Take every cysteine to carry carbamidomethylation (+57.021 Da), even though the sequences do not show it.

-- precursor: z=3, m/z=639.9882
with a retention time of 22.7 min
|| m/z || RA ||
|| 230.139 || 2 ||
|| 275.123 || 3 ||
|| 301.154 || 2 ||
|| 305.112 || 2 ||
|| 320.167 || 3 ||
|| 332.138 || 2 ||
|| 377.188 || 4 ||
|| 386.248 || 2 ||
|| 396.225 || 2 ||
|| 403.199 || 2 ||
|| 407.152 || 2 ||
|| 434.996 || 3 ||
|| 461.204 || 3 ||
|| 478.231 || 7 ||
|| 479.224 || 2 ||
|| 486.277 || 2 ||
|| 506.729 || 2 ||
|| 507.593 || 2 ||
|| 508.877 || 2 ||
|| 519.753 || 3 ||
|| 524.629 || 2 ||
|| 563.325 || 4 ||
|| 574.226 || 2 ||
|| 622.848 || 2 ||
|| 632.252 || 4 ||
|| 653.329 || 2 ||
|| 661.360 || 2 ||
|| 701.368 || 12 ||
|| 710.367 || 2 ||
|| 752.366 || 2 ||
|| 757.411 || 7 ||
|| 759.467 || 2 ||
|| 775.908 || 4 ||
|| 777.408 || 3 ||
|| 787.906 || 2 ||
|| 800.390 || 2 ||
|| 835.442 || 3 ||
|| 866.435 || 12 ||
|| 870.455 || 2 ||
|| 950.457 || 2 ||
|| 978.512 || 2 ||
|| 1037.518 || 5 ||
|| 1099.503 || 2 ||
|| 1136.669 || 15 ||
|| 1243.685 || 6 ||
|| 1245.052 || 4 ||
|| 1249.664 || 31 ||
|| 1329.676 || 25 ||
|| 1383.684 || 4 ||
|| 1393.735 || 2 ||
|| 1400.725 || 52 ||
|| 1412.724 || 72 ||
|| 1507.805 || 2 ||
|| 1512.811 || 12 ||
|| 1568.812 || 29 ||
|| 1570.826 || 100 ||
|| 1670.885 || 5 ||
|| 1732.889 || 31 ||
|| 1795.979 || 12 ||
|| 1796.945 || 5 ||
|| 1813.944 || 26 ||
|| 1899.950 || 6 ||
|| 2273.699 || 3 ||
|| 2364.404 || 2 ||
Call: GEYGVYLVSDGTNKPYR, probability 99%
Modified residues: none | Monoisotopic mass: 1916.9268 Da | Cleavages seen: 9 of 16 | Neutral mass: 1916.943 Da
Annotated peaks: 407.15 b4; 563.33 y4; 775.91 y14-H2O 2+; 835.44 y7; 866.44 y15 2+; 950.46 y8; 1037.52 y9; 1249.66 y11; 1412.72 y12; 1568.81 y14

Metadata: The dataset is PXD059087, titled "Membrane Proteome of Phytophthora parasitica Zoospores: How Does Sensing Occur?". The sample under study is from Phytophthora nicotianae. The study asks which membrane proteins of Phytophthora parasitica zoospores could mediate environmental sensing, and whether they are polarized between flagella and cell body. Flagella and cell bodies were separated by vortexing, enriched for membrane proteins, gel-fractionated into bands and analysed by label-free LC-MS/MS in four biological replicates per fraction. The digest was prepared with trypsin. Spectra from timsTOF Pro.